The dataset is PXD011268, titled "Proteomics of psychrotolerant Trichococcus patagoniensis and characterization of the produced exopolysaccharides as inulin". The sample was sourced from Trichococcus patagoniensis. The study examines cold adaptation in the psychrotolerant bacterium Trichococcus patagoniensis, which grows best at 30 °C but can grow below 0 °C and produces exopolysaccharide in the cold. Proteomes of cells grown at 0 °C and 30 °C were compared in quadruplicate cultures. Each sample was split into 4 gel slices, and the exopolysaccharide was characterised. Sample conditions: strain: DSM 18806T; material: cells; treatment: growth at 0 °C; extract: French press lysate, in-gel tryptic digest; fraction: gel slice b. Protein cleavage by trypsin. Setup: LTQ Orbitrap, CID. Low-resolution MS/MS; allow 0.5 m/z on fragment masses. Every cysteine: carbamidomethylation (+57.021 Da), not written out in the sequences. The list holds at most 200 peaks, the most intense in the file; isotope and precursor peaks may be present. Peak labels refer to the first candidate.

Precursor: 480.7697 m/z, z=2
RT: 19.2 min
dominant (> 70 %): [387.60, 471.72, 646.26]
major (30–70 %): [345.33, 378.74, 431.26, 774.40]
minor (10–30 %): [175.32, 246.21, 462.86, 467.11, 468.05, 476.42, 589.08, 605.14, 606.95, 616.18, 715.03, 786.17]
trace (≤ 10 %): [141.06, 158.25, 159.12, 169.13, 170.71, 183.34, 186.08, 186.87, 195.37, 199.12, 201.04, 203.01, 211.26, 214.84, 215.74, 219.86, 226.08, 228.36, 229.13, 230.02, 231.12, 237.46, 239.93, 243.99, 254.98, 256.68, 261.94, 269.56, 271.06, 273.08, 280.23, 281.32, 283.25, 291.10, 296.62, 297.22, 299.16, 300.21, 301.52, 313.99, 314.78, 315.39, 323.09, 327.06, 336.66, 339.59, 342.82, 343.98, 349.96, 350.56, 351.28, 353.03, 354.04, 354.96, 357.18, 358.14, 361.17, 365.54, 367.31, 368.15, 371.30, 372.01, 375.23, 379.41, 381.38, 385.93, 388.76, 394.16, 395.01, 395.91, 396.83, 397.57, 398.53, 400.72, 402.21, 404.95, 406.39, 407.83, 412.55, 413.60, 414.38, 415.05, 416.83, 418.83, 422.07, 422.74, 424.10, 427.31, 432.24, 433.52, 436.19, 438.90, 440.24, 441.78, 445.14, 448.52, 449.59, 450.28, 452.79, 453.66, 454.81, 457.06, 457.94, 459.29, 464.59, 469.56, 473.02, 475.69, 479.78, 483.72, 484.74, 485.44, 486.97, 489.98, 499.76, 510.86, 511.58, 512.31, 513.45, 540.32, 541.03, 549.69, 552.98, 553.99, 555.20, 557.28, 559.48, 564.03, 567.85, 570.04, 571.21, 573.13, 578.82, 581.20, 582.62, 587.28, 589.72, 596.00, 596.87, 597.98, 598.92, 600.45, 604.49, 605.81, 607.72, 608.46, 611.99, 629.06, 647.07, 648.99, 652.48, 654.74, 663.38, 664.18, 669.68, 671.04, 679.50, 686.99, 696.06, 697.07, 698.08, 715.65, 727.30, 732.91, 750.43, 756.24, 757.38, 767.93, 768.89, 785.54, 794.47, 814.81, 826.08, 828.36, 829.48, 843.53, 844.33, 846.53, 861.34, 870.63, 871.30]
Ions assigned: 175.32 [y1+ +R]; 246.21 [y2+ +A]; 345.33 [y3+ +V]; 589.08 [y5+ +LM]; 646.26 [y6+ +G]; 774.40 [y7+ +Q]; 387.60 [y7++]; 861.34 [y8+ +S]; 431.26 [y8++]; 186.87 [b2+ +VS]; 372.01 [b4+ +QG]; 616.18 [b6+ +LM]; 715.03 [b7+ +V]; 786.17 [b8+ +A]; 757.38 [y7-NH3+]; 354.04 [b4-H2O+]; 467.11 [b5-H2O+]; 468.05 [b5-NH3+]; 471.72 [parent-H2O++]; 647.07 [y6+ iso1]
Candidate sequences:
1. VSQGLMVAR, confident, 99%
Formula: C40H73N13O12S | Theoretical neutral mass: 959.5222 Da | Precursor mass error: +2.7 ppm | Intensity explained: 55% | Cleavages seen: 7 of 8 | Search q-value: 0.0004 | Source protein: Pyruvate kinase (C8U37_10753, A0A2T5ILI6) | Protein positions: 236-244